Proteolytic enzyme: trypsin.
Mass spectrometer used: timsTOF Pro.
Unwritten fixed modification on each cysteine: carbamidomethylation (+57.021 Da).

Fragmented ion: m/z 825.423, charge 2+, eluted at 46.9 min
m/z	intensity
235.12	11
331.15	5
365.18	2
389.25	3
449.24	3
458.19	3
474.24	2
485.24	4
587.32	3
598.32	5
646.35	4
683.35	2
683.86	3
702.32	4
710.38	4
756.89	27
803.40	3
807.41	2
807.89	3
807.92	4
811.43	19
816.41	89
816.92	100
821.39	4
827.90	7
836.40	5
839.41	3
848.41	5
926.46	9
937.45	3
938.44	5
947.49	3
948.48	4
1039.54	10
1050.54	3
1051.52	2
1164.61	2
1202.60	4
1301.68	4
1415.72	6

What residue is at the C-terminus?
R = arginine.

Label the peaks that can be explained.
precursor-H2O++ M+1	816.92
precursor-H2O++	816.41
y(13)++	756.89
y(7)+	811.43
b(2)+	235.12
y(9)+	1039.54
y(8)+	926.46
y(12)+	1415.72
b(3)-H2O+	331.15
y(10)+	1202.60
y(11)+	1301.68
y(6)+	710.38
b(7)-H2O+	821.39
y(3)+	389.25
int PNVYI	587.32
int AYTI	449.24
b(7)+	839.41

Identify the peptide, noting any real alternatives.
{"HPNVYIDTSAYTIR": "99%"}
Looks chimeric with: NQLELITGAQSQSMK [z=2] - y(3)+ 365.18, b(4)+ 485.24, b(5)+ 598.32, y(8)+ 836.40